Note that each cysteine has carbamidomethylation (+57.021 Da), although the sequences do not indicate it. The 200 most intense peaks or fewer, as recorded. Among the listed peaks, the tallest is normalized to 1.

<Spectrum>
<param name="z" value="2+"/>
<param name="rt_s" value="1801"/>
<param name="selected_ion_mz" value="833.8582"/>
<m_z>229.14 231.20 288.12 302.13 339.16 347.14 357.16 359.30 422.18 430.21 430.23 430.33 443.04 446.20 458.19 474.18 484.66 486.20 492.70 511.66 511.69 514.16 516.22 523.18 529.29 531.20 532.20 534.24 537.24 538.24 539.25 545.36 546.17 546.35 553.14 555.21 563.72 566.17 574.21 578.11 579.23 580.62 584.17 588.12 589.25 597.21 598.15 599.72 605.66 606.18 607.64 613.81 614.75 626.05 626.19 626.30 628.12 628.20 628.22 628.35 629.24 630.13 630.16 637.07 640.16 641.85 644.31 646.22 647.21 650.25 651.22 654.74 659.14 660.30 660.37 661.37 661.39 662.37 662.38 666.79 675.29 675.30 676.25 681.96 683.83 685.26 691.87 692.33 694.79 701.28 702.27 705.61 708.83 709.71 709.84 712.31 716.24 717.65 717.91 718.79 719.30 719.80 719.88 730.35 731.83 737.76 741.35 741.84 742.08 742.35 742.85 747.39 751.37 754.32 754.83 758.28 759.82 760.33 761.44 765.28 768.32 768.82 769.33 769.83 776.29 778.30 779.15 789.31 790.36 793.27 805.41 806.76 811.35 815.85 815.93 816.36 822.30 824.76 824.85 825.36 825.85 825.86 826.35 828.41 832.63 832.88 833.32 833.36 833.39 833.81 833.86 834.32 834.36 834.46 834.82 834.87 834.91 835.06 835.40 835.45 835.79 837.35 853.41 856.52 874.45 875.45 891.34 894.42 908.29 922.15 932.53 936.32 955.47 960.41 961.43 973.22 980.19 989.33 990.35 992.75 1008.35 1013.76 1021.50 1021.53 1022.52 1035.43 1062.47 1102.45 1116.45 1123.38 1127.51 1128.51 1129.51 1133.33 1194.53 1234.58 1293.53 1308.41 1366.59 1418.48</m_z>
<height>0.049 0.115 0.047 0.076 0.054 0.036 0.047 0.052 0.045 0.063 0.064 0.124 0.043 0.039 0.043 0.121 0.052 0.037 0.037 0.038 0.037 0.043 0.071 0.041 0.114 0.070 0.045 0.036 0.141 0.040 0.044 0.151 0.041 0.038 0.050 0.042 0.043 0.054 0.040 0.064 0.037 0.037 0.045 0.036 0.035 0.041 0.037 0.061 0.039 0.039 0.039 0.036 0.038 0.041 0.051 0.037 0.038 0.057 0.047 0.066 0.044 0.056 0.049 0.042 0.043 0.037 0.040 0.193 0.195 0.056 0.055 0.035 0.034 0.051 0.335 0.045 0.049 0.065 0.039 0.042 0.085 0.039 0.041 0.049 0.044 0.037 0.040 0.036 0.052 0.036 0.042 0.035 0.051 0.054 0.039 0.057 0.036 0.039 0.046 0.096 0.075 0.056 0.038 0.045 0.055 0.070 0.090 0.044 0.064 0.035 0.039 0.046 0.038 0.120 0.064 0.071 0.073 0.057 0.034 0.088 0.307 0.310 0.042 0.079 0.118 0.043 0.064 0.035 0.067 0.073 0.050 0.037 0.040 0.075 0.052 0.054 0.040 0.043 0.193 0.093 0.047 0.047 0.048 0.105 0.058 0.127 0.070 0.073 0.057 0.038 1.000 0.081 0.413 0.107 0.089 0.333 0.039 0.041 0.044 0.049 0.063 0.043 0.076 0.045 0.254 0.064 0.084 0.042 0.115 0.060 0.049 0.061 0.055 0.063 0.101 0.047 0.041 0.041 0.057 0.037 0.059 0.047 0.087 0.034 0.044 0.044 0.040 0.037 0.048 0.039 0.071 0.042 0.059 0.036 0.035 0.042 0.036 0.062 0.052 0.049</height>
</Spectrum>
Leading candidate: DADGDGDFDVDDAKVL - 99%
Formula: C69H103N17O31; Theoretical neutral mass: 1665.7006 Da; Intensity explained: 20%; Source protein: Aspartyl/asparaginyl beta-hydroxylase (ASPH, Q12797); Location: 91-106; Neutral mass: 1665.702 Da
Fragment ions:
y2 231.20
y3 359.30
y4 430.33
y5 545.36
y6 660.37
y8 874.45
y9 1021.50
y15++ 776.29
b3 302.13
b5 474.18
b6 531.20
b7 646.22
b8 793.27
b9 908.29
b13 1308.41
b15++ 768.32
b7-H2O 628.20
b10-H2O 989.33
a5 446.20
precursor-H2O++ 824.85
y5 M+1 546.17
y6 M+1 661.37
y8 M+1 875.45

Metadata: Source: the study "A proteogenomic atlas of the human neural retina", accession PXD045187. Sample organism: Homo sapiens. Sample details: material: neural retina; clinical group: healthy (no visual impairment). The protein sample was treated with chymotrypsin for digestion. The measurements were made on timsTOF Pro 2. MS2 resolution: low (0.5 m/z tolerance).